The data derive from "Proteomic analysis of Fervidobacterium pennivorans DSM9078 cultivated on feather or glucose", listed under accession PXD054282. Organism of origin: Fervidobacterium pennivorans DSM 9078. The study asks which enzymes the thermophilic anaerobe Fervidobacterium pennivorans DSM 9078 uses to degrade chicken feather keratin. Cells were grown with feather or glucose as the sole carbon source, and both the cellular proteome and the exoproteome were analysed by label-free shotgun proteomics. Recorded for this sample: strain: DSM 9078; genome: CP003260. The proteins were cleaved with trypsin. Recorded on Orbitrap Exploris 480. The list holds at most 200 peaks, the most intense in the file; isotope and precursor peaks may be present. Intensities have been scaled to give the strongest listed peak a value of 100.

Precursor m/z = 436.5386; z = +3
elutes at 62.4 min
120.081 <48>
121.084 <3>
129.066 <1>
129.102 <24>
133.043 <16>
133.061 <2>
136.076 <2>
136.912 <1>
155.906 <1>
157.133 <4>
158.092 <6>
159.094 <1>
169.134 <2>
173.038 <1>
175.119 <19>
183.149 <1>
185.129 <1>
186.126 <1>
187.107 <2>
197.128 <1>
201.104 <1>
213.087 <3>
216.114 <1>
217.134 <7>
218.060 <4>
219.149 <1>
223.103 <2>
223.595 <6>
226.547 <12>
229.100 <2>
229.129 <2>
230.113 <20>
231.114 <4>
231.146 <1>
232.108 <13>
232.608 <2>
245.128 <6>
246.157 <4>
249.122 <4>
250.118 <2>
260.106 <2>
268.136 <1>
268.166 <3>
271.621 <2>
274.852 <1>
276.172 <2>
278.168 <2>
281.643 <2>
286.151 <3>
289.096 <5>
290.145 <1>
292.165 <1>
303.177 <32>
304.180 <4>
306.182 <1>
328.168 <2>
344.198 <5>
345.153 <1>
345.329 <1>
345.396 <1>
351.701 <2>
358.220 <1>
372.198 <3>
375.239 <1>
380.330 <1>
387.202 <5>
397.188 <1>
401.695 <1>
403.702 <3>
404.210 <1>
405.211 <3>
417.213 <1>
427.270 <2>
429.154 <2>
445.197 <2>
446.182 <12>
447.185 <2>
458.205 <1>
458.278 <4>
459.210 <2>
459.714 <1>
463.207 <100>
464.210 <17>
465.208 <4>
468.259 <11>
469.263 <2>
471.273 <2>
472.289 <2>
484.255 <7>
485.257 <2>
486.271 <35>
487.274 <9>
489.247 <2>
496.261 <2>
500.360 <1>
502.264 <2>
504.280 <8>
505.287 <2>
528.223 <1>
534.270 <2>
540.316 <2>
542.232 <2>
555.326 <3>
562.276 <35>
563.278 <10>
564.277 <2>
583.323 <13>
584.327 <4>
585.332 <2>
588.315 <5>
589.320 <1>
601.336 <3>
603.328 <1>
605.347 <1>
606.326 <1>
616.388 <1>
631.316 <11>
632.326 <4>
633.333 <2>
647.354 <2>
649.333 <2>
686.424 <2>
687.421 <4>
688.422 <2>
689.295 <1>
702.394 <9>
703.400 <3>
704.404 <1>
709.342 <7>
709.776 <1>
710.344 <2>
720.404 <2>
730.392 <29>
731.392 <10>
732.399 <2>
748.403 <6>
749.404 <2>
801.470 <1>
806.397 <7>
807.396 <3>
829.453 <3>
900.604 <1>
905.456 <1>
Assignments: 120.08 (Imm-F); 175.12 (y1); 158.09 (y1-NH3); 121.08 (Imm-F iso1); 459.21 (y7(2+)); 136.08 (Imm-Y); 260.11 (b2-H2O); 250.12 (a2); 271.62 (y4(2+)); 542.23 (y4); 459.71 (y7(2+) iso1); 345.15 (y5(2+)); 689.30 (y5); 290.15 (y2); 401.70 (y6(2+)); 159.09 (y1-NH3 iso1)
Best candidate: NYIDLFHDDR 90%
PTMs: none | Chemical formula: C58H82N16O19 | Monoisotopic mass: 1306.5942 Da | Error: -0.2 ppm | Share of listed intensity explained: 12% | Bond coverage: 6 of 9 | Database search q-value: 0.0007 | Protein match: Carbohydrate ABC transporter membrane protein 1, CUT1 family (Ferpe_0505, H9UAV0) | Neutral mass: 1306.594 Da | Order not fixed by the main ion series: N1-I3, H7-D8